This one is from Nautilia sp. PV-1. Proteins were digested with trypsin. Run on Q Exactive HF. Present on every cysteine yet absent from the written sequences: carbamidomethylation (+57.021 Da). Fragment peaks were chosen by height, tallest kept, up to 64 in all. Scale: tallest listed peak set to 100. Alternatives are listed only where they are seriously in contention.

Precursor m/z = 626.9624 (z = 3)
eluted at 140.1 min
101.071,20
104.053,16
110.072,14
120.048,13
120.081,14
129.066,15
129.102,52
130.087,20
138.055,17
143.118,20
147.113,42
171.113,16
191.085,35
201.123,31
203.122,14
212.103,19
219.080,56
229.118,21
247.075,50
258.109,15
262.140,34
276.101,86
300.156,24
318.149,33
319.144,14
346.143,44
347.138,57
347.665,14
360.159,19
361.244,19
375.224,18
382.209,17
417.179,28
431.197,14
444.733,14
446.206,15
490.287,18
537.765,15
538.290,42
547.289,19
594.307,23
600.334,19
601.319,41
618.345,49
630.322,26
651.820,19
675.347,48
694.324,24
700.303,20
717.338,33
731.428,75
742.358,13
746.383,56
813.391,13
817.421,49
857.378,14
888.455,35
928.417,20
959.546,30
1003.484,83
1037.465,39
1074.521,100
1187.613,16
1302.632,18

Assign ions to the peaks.
101.07 a(2), 104.05 imm(M), 110.07 imm(H), 129.07 b(2), 129.10 y(1)-H2O, 130.09 y(1)-NH3, 143.12 int. AV-CO, 147.11 y(1), 171.11 int. AV, 191.09 int. AM(+15.99)-CO, 201.12 int. DI-CO, 212.10 b(3)-CH4SO, 219.08 int. AM(+15.99), 229.12 int. DI, 247.08 int. MD, 258.11 int. ADA, 262.14 y(2), 276.10 b(3), 300.16 int. DIA, 318.15 int. M(+15.99)AV, 319.14 a(4), 346.14 int. VMD, 347.14 b(4), 360.16 int. MDI, 375.22 y(3), 382.21 b(5)-CH4SO, 417.18 int. AVMD, 431.20 int. MDIA, 444.73 y(8)++, 446.21 b(5), 537.77 y(10)++, 538.29 y(4), 594.31 y(11)++, 651.82 y(12)++, 675.35 y(5), 717.34 y(13)++, 746.38 y(6), 817.42 y(7), 888.46 y(8), 1003.48 y(9), 1074.52 y(10), 1187.61 y(11), 1302.63 y(12)

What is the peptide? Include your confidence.
GAM(+15.99)AVMDIADAAAHYLDK - secure, 99%

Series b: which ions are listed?
b2, b3, b4 and b5.